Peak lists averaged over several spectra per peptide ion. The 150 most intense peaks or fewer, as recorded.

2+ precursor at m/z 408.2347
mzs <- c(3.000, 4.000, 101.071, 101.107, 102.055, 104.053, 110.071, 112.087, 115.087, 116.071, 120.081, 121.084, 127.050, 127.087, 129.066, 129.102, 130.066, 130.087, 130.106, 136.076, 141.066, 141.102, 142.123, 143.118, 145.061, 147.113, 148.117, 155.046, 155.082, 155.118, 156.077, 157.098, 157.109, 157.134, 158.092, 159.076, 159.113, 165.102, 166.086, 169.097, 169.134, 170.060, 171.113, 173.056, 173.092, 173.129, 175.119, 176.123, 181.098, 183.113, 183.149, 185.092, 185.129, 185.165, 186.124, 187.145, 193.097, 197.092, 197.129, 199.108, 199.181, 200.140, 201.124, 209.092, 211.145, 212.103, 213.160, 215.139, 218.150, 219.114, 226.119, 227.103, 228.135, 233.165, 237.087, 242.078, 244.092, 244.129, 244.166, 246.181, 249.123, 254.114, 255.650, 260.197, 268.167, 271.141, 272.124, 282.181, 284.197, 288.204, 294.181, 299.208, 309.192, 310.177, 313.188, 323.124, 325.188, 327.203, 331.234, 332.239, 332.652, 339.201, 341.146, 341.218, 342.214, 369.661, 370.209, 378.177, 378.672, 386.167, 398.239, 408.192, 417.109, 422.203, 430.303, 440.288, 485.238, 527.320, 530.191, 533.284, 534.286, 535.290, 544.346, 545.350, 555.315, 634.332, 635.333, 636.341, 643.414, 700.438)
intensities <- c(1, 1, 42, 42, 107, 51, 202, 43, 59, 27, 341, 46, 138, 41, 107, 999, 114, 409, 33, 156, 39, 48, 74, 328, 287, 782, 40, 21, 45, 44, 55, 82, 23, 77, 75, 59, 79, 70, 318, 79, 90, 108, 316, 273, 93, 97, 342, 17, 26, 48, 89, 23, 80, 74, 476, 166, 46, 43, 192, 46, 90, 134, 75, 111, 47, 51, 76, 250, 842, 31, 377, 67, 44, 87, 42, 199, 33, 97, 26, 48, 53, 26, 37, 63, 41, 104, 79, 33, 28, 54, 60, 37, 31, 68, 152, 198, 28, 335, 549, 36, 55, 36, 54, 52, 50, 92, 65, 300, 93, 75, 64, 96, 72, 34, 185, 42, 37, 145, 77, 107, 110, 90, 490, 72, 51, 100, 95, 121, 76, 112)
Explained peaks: [(147.113, "y1"), (218.150, "y2"), (331.234, "y3"), (430.303, "y4"), (544.346, "y5"), (643.414, "y6"), (700.438, "y7"), (173.056, "b2"), (272.124, "b3"), (386.167, "b4"), (485.238, "b5"), (129.102, "y1-H2O"), (130.087, "y1-NH3"), (200.140, "y2-H2O"), (201.124, "y2-NH3"), (527.320, "y5-NH3"), (155.046, "b2-H2O"), (254.114, "b3-H2O"), (145.061, "a2"), (244.129, "a3"), (271.141, "internal GVN"), (284.197, "internal VLA"), (313.188, "internal VNV"), (327.203, "internal NVL"), (370.209, "internal GVNV"), (398.239, "internal NVLA"), (101.107, "imm(K)"), (130.106, "y1-H2O 13C"), (148.117, "y1 13C"), (332.239, "y3 13C"), (545.350, "y5 13C")]
Suggested sequence: DGVNVLAK (very high, 99%)
Modifications: none | Calculated mass: 814.4549 Da | Cleavages seen: 7 of 7 | Order taken from the database: none

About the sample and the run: The sample derives from Escherichia coli. Spectra were acquired by HCD fragmentation.